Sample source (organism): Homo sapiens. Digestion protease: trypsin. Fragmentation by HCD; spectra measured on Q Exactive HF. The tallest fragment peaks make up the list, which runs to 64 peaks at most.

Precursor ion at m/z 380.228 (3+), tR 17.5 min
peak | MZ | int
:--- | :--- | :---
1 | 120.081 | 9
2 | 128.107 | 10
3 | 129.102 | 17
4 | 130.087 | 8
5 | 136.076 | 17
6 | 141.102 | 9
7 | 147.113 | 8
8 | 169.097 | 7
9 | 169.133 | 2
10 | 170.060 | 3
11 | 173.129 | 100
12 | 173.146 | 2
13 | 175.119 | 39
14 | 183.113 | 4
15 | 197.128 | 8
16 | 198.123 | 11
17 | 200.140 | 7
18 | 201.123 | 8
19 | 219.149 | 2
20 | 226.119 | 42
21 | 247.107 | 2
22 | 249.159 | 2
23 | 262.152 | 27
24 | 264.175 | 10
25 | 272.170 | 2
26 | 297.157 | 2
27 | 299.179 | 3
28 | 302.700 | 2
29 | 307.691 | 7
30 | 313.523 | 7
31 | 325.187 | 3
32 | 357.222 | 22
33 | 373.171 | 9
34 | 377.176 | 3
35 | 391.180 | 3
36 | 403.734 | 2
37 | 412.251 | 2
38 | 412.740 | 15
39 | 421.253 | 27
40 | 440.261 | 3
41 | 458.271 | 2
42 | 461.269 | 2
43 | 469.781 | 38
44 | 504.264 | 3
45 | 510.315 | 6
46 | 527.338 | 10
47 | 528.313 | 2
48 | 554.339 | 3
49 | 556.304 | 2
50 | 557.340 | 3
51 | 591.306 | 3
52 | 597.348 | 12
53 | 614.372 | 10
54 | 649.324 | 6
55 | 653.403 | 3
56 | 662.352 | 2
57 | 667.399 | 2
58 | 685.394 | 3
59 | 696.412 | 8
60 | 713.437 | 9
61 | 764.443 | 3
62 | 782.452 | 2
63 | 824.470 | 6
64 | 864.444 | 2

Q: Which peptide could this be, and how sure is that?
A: SIPQVSPVRR
Probability correct: 99%

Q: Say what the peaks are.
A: {"169.133": "internal PV-CO", "173.129": "a2", "175.119": "y1", "183.113": "b2-H2O", "197.128": "internal PV", "198.123": "internal PQ-CO", "201.123": "b2", "226.119": "internal PQ", "264.175": "y4²⁺", "299.179": "y5-NH3²⁺", "307.691": "y5²⁺", "313.523": "y8³⁺", "325.187": "internal PQV", "357.222": "y6²⁺", "412.251": "y7-H2O²⁺", "412.740": "y7-NH3²⁺", "421.253": "y7²⁺", "440.261": "internal SPVR", "461.269": "y8-NH3²⁺", "469.781": "y8²⁺", "510.315": "y4-NH3", "527.338": "y4", "597.348": "y5-NH3", "614.372": "y5", "696.412": "y6-NH3", "713.437": "y6", "824.470": "y7-NH3"}